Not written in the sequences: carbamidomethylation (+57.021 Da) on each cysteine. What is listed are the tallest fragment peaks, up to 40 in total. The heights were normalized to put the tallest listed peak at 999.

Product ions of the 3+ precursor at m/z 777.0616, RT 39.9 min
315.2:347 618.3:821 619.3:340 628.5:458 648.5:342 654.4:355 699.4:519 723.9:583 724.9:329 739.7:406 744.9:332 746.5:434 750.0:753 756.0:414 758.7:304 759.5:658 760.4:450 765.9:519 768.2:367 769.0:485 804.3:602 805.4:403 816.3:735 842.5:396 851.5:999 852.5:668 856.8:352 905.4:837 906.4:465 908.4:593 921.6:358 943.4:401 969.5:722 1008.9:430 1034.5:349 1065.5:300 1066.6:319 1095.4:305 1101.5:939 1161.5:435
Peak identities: b3 at 315.2; y5 at 618.3; y5 isotope at 619.3; b7 at 699.4; y13^2 at 744.9; y7 at 804.3; y7 isotope at 805.4; y15^2 at 816.3; y16^2 at 851.5; y8 at 905.4; y8 isotope at 906.4; y17^2 at 908.4; y18^2 at 943.4; b10 at 969.5; y20^2 at 1065.5; y10 at 1161.5
Possible peptides:
- KADEALAAAQKAQQTADEANER - confident
Modifications: none | Calculated monoisotopic mass: 2328.1306 Da | Mass error: +13.9 ppm | Matched intensity: 45% | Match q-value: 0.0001

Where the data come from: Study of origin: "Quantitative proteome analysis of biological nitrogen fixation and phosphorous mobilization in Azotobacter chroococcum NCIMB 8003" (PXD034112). Recorded for this sample: organism: Azotobacter chroococcum; strain: NCIMB 8003; material: cells. Digest: trypsin. Acquired on Orbitrap Fusion with CID. The fragment scans are low resolution (about ±0.5 m/z).